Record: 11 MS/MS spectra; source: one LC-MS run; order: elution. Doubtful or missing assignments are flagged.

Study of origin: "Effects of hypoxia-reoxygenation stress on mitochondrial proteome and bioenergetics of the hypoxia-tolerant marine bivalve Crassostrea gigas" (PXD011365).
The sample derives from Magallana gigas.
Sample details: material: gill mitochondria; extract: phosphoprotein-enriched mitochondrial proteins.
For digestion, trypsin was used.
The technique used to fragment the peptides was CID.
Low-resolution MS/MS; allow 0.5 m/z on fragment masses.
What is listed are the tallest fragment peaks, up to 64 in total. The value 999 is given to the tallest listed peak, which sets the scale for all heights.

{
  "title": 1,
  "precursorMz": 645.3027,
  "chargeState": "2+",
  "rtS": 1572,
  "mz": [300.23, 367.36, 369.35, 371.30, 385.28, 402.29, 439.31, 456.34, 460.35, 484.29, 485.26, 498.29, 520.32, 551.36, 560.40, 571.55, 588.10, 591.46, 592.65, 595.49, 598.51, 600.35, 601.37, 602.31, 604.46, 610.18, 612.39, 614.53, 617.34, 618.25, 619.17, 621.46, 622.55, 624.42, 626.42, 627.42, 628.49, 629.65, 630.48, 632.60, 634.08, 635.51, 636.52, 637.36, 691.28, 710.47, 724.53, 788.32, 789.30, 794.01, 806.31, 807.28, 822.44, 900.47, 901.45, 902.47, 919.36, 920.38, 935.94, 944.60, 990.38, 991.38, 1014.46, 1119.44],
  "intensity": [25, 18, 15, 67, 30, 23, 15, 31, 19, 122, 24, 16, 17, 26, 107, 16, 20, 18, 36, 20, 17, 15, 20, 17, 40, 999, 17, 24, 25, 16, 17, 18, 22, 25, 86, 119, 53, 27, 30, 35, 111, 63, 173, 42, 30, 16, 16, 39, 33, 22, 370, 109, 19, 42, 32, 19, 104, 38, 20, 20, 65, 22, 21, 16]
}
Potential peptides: {"AVEALN[Deamidated]GNDNSGK": "60%", "AVEALNGN[Deamidated]DNSGK": "25%", "AVEALNGNDN[Deamidated]SGK": "10%"}
These differ only in where the modification sits.
Neutral mass: 1288.591 Da
Interpreted peaks, assuming the first: 300.23 (b3); 371.30 (b4); 456.34 (a5); 484.29 (b5); 485.26 (b5 isotope); 560.40 (y11^2+); 610.18 (y12^2+); 634.08 (y6); 636.52 (p-H2O^2+); 691.28 (y7); 788.32 (y8-H2O); 806.31 (y8); 807.28 (y8 isotope); 919.36 (y9); 920.38 (y9 isotope); 990.38 (y10); 991.38 (y10 isotope)

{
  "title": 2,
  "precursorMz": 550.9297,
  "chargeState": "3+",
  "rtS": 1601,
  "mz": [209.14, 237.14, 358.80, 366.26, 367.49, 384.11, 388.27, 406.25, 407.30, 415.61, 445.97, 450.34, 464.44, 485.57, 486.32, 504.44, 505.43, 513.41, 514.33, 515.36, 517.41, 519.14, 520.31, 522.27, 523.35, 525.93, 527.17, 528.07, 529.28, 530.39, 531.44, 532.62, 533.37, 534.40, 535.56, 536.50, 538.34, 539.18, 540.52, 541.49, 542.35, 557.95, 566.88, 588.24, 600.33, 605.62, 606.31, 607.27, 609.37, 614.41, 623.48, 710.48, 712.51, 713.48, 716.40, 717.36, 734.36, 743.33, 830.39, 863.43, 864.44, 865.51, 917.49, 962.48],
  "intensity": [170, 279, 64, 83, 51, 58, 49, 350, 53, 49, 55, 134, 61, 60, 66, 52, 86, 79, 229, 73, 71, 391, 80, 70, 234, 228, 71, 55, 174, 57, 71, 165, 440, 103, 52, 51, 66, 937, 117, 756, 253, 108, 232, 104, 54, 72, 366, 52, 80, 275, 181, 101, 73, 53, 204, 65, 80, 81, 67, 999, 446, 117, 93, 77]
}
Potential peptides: {"AMNEELNDKSLFPE[Methyl]": "30%", "another sequence or form": "70%"}
Neutral mass: 1649.767 Da
Interpreted peaks: 388.27 (y3-H2O); 406.25 (y3); 407.30 (y3 isotope); 450.34 (b8-H2O^2+); 514.33 (b9-H2O^2+); 519.14 (y4); 520.31 (y4 isotope); 523.35 (b9^2+); 539.18 (y9^2+); 557.95 (b10-H2O^2+); 566.88 (b10^2+); 588.24 (y5-H2O); 606.31 (y5); 607.27 (y5 isotope); 614.41 (b11-H2O^2+); 623.48 (b11^2+); 734.36 (y6); 917.49 (b8)

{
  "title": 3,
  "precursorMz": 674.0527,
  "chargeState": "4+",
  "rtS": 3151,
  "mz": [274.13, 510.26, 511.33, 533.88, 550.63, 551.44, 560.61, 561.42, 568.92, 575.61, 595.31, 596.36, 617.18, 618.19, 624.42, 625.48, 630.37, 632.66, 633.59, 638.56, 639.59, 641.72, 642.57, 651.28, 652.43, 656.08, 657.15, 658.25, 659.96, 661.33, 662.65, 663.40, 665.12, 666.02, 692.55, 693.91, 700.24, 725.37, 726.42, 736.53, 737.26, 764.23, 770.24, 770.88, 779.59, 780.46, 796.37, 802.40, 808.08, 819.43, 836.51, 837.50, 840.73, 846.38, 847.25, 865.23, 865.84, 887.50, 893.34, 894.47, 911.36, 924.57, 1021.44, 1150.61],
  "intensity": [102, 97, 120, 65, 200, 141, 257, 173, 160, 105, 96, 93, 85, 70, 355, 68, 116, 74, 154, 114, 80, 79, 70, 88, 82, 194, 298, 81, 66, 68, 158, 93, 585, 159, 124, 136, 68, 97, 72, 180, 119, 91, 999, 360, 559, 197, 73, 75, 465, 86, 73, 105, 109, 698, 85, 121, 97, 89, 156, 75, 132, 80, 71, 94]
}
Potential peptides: unknown
Neutral mass: 2692.182 Da

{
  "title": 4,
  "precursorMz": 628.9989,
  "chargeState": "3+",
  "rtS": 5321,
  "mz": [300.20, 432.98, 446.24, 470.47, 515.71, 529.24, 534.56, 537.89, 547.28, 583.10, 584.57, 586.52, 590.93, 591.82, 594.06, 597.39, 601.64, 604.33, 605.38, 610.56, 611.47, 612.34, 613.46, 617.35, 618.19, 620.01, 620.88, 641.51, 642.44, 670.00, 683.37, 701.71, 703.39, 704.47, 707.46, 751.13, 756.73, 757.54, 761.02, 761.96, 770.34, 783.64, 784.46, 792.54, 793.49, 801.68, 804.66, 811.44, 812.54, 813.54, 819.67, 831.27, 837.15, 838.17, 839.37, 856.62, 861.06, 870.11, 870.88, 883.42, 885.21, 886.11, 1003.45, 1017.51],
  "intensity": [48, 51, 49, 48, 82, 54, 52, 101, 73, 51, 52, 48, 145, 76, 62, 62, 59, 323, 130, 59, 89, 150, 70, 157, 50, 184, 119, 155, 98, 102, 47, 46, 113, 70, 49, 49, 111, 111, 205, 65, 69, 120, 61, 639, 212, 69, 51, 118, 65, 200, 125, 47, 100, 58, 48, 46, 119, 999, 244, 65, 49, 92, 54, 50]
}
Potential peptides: {"QILEQAQAGDQVGC[Propionamide]LIK": "75%", "another sequence or form": "25%"}
Neutral mass: 1883.975 Da
Interpreted peaks: 537.89 (y10^2+); 547.28 (y4); 604.33 (y5); 605.38 (y5 isotope); 612.34 (b5); 613.46 (b5 isotope); 641.51 (b12^2+); 670.00 (b13^2+); 683.37 (b6); 703.39 (y6); 756.73 (b14^2+ or y14-H2O^2+); 811.44 (b7); 812.54 (b7 isotope); 861.06 (b16-H2O^2+); 870.11 (b16^2+); 1003.45 (y9)

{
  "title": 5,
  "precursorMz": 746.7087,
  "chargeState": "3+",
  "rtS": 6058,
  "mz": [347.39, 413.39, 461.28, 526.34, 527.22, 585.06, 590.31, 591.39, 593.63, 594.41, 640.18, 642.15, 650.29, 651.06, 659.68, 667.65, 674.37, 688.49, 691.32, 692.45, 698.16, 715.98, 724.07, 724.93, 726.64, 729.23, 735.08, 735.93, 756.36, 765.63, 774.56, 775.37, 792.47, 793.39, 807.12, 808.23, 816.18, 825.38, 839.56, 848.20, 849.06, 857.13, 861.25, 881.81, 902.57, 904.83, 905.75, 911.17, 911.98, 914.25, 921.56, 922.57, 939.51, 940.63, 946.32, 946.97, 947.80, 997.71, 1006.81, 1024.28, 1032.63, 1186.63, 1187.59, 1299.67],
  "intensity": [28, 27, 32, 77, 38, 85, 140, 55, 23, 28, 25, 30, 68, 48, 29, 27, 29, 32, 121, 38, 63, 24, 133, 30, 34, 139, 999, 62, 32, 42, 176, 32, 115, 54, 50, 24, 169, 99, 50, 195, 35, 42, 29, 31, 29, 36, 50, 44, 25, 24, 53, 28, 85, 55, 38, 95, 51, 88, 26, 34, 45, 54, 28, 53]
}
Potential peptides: {"LINANPYGNGTAIFTTN[Deamidated]GATAR": "85%", "another sequence or form": "15%"}
Formula: C97H152N28O33
Theoretical neutral mass: 2237.1077 Da
Backbone bonds with an ion: 7 of 21
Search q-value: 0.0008
Neutral mass: 2237.104 Da
Interpreted peaks: 526.34 (b5); 585.06 (b12-H2O^2+); 590.31 (y6); 591.39 (y6 isotope); 674.37 (y7-NH3); 691.32 (y7); 692.45 (y7 isotope); 724.07 (b14^2+); 774.56 (b15^2+); 792.47 (y8); 793.39 (y8 isotope); 816.18 (b16-H2O^2+); 825.38 (b8-H2O or b16^2+); 848.20 (y17-H2O^2+); 857.13 (y17^2+); 921.56 (y9-H2O); 922.57 (y9-H2O isotope); 939.51 (y9); 940.63 (y9 isotope); 1032.63 (b21^2+); 1186.63 (b12); 1187.59 (b12 isotope); 1299.67 (b13)

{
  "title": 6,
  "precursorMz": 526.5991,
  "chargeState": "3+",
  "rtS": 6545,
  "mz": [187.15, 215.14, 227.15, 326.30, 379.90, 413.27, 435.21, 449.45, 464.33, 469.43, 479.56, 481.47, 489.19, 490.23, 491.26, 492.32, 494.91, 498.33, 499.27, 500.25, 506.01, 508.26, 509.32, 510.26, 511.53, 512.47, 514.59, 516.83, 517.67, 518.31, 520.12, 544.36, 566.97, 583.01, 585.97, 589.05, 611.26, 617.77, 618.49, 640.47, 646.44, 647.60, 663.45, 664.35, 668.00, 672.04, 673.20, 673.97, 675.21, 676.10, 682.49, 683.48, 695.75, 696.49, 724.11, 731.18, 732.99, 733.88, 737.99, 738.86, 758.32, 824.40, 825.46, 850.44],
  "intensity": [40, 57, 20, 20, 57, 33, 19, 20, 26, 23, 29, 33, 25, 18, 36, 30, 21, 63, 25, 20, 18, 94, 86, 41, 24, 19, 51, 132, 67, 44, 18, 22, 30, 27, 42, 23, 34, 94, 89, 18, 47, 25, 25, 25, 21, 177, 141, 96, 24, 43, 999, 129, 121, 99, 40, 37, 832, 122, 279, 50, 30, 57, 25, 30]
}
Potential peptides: {"ITQ[Deamidated]FEAEFLDHVK": "98%"}
Formula: C73H108N16O23
Theoretical neutral mass: 1576.7773 Da
Backbone bonds with an ion: 7 of 12
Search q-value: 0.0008
Neutral mass: 1576.775 Da
Interpreted peaks: 187.15 (a2); 215.14 (b2); 379.90 (y6^2+); 491.26 (b4); 498.33 (y4); 499.27 (y4 isotope); 544.36 (y9^2+); 611.26 (y5); 617.77 (y10^2+); 682.49 (y11^2+); 732.99 (y12^2+); 758.32 (y6)

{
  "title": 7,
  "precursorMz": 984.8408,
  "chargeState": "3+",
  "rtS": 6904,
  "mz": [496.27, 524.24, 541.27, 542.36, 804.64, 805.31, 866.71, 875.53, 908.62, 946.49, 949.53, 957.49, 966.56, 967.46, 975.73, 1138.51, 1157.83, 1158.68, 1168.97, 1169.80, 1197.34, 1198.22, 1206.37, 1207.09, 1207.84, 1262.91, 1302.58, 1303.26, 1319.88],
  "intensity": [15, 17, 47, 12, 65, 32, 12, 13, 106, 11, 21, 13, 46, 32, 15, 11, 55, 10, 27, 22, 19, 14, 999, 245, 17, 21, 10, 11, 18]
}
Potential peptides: {"LAENLPPPEVVQIVSQDTIKTNC[Carbamidomethyl]EEK at M+1": "60%", "another sequence or form": "40%"}
Neutral mass: 2951.501 Da (M+1 peak)
Interpreted peaks: 541.27 (b5); 542.36 (b5 isotope); 908.62 (y7); 1157.83 (y20^2+); 1206.37 (y21^2+); 1262.91 (y22^2+)

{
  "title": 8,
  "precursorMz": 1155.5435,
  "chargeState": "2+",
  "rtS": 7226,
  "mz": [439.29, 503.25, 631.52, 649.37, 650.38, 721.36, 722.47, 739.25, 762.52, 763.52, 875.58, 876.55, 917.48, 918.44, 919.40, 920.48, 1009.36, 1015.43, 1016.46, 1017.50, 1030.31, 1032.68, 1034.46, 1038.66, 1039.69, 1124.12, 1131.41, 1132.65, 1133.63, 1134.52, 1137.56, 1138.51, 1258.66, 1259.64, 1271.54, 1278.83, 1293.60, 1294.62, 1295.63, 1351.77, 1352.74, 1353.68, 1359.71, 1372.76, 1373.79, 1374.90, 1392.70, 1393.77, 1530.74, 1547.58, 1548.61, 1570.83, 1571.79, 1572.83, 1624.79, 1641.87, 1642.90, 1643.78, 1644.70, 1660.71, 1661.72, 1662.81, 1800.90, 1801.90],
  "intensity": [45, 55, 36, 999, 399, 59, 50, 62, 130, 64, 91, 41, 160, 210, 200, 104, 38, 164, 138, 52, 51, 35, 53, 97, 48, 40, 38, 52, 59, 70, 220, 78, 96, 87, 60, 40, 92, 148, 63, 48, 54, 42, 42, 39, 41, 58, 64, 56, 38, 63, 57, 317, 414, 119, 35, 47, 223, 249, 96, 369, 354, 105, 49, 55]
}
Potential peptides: {"YQTDC[Carbamidomethyl]APNTGYYLIPLYEK at M+1": "99%"}
Formula: C106H153N23O33S
Theoretical neutral mass: 2308.0722 Da
Backbone bonds with an ion: 9 of 18
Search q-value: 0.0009
Neutral mass: 2309.072 Da (M+1 peak)
Interpreted peaks: 439.29 (y3); 649.37 (y5); 650.38 (y5 isotope); 721.36 (b6-H2O); 739.25 (b6); 762.52 (y6); 763.52 (y6 isotope); 875.58 (y7); 876.55 (y7 isotope); 1034.46 (b9-NH3); 1038.66 (y8); 1039.69 (y8 isotope); 1258.66 (y10); 1259.64 (y10 isotope); 1271.54 (b11); 1359.71 (y11); 1530.74 (b13-NH3); 1547.58 (b13); 1548.61 (b13 isotope); 1570.83 (y13); 1624.79 (y14-NH3); 1641.87 (y14); 1643.78 (b14-NH3); 1644.70 (b14-NH3 isotope); 1660.71 (b14); 1661.72 (b14 isotope)

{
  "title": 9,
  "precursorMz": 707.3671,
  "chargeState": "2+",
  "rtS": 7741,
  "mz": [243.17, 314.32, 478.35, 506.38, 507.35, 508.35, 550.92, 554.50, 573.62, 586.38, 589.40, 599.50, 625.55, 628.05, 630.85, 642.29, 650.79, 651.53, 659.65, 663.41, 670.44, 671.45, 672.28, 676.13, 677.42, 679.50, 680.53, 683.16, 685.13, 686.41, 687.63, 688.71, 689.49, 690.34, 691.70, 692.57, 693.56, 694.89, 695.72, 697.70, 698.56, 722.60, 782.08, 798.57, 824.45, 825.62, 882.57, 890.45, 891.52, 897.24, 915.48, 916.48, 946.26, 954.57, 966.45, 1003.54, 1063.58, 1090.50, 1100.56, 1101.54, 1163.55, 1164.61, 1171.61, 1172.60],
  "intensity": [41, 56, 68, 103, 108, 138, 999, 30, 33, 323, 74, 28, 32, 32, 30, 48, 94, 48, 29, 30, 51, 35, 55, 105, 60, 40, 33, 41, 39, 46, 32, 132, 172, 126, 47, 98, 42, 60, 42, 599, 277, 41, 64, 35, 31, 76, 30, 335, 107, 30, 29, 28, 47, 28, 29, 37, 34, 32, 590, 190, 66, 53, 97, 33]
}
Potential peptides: {"Q[Deamidated]LAPIWDELAEK": "95%"}
Formula: C65H100N14O21
Theoretical neutral mass: 1412.7187 Da
Backbone bonds with an ion: 6 of 11
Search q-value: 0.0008
Neutral mass: 1412.720 Da
Interpreted peaks: 243.17 (b2); 314.32 (b3); 506.38 (b5-H2O); 507.35 (b5-NH3); 550.92 (y9^2+); 586.38 (y10^2+); 589.40 (y5); 686.41 (y6-H2O); 890.45 (y7); 891.52 (y7 isotope); 954.57 (b8); 1003.54 (y8); 1100.56 (y9); 1101.54 (y9 isotope); 1171.61 (y10); 1172.60 (y10 isotope)

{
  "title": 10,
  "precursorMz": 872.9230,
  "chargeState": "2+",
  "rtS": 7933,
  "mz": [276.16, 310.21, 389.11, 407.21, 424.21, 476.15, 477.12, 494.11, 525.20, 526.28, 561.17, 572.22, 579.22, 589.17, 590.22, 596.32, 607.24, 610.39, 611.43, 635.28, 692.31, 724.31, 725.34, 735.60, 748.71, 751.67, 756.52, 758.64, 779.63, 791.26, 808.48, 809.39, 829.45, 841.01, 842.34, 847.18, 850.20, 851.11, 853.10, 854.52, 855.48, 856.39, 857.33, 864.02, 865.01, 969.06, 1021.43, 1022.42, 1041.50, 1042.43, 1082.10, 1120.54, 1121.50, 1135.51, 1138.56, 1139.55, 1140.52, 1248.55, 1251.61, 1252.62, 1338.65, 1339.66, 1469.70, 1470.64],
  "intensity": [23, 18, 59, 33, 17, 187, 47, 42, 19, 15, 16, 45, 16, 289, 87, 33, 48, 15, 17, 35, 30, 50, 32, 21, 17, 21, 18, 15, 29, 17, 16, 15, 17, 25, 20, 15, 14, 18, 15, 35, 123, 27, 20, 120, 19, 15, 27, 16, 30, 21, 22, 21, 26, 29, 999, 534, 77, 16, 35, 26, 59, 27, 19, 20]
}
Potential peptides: {"[Carbamidomethyl]-MSMSLPGLFQATNYK": "65%", "another sequence or form": "35%"}
Neutral mass: 1743.831 Da
Interpreted peaks: 276.16 (b2); 389.11 (b3-H2O); 424.21 (y3); 476.15 (b4-H2O); 494.11 (b4); 525.20 (y4); 589.17 (b5-H2O); 590.22 (b5-H2O isotope); 596.32 (y5); 607.24 (b5); 724.31 (y6); 864.02 (p-H2O^2+); 1021.43 (b9); 1022.42 (b9 isotope); 1041.50 (y9); 1042.43 (y9 isotope); 1120.54 (y10-H2O); 1138.56 (y10); 1139.55 (y10 isotope); 1251.61 (y11); 1252.62 (y11 isotope); 1338.65 (y12); 1339.66 (y12 isotope)

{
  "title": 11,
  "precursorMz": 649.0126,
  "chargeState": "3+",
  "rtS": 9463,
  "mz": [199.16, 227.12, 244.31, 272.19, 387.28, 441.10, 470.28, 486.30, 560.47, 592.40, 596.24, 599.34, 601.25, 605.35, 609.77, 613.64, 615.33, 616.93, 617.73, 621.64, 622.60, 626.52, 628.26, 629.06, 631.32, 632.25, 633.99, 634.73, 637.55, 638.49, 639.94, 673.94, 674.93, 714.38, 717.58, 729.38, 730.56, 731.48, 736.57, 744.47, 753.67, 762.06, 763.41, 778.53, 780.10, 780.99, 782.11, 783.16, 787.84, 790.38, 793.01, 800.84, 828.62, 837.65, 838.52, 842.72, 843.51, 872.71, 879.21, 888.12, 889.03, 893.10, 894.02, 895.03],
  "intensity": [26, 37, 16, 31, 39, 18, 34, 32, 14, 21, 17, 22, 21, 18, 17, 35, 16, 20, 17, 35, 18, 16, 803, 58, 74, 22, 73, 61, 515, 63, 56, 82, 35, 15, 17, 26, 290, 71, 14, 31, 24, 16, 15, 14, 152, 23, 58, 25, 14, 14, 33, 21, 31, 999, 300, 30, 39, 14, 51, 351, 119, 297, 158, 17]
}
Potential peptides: {"[Carbamidomethyl]-LTDVINLYLELMSAHR": "85%", "another sequence or form": "15%"}
Formula: C86H141N23O26S
Theoretical neutral mass: 1944.0139 Da
Backbone bonds with an ion: 9 of 15
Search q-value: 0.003
Neutral mass: 1944.016 Da
Interpreted peaks: 272.19 (b2); 387.28 (b3); 470.28 (y4); 486.30 (b4); 599.34 (b5); 601.25 (y5); 673.94 (y11^2+); 730.56 (y12^2+); 780.10 (y13^2+); 782.11 (b13^2+); 837.65 (y14^2+); 843.51 (y7); 888.12 (y15^2+)